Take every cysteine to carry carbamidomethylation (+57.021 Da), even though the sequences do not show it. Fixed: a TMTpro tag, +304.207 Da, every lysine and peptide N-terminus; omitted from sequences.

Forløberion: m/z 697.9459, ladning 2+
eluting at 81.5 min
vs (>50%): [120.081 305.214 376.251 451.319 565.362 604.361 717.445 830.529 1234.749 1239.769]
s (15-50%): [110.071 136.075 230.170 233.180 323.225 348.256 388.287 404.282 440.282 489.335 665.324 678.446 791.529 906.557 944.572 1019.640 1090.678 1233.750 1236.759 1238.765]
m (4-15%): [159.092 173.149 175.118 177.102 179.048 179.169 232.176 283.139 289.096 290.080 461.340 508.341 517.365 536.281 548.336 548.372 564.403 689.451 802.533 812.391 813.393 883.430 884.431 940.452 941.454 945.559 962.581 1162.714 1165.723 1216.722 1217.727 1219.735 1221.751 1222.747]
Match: ALDLINK (99%)
Modified residues: only the fixed ones; Molecular formula: C51[13C]14H113N11[15N]4O17; Calculated mass: 1393.8790 Da; Bonds covered: 6 of 6; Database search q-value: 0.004; Protein match: Histidine-rich glycoprotein (HRG, P04196); Organism: Homo sapiens; Neutral mass: 1393.877 Da
What each peak is: intact tag at 305.214, a1 at 348.256, b1 at 376.251, y1 at 451.319, a2 at 461.340, b2 at 489.335, y2-17 at 548.336, y2 at 565.362, b3 at 604.361, y3 at 678.446, a4 at 689.451, b4 at 717.445, y4 at 791.529, a5 at 802.533, b5 at 830.529, y5 at 906.557, b6 at 944.572, y6 at 1019.640

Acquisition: Source organism: Homo sapiens. Enzyme: trypsin. For these measurements the instrument was Orbitrap Exploris 480 and fragmentation was done by HCD.